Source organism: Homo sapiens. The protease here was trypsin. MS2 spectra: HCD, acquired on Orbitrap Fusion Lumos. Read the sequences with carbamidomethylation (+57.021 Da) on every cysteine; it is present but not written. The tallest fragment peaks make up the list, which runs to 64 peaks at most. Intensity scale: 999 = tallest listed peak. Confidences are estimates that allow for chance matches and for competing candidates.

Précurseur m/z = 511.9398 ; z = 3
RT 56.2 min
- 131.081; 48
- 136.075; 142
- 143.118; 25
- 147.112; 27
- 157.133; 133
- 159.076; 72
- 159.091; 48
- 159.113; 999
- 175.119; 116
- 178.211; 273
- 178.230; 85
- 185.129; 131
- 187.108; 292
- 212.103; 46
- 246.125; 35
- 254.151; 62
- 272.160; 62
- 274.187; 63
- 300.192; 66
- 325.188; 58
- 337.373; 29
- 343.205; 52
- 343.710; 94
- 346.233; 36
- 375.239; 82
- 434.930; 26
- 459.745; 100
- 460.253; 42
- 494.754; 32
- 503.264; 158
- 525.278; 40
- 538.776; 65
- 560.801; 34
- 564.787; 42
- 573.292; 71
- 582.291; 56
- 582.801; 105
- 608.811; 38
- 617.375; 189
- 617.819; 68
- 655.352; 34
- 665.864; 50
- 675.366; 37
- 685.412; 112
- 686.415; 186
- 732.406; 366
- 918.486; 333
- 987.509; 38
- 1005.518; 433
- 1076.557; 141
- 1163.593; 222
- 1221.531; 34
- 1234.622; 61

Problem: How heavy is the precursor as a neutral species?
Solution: Neutral mass = 3 × (m/z − 1.00728) = 1532.798 Da.

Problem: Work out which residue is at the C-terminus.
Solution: That is arginine (R).

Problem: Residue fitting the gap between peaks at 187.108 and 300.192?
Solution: Here the gap is 113.084, a match for leucine or isoleucine (L/I) with its residue mass of 113.084.

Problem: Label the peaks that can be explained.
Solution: 175.119 y1 +R | 274.187 y2 +V | 375.239 y3 +T | 617.375 y4 +K(+114.04) | 732.406 y5 +D | 918.486 y6 +W | 459.745 y6^2+ | 1005.518 y7 +S | 503.264 y7^2+ | 1076.557 y8 +A | 538.776 y8^2+ | 1163.593 y9 +S | 582.291 y9^2+ | 1234.622 y10 +A | 617.819 y10^2+ | 187.108 b2 +SV | 300.192 b3 +L | 987.509 y7-H2O | 494.754 y7-NH3^2+ | 573.292 y9-H2O^2+ | 608.811 y10-H2O^2+ | 159.113 a2 | 131.081 int AS-CO | 157.133 int LA-CO | 159.076 int AS | 185.129 int LA | 254.151 int LAS-H2O | 272.160 int LAS | 159.091 imm(W)

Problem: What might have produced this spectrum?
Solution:
#1 SVLASASWDK(+114.04)TVR (prob. 99%)

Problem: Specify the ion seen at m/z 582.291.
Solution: The identity of the m/z 582.291 peak is y9^2+: the last 9 residues (SASWDKTVR), charge 2+.